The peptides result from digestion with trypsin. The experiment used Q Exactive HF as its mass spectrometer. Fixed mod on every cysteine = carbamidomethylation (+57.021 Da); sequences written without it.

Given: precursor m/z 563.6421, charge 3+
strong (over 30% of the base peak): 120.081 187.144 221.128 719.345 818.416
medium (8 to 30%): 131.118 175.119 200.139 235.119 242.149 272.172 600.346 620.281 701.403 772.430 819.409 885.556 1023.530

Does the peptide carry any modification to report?
No modifications to list.

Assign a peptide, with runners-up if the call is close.
NRYDAVVVATGATVPR
Confidence: 0.99
Competing matches: n/a

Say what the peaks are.
| m/z | ion |
|---|---|
| 175.12 | y(1) |
| 272.17 | y(2) |
| 600.35 | y(6) |
| 620.28 | b(5) |
| 719.35 | b(6) |
| 772.43 | y(8) |
| 818.42 | b(7) |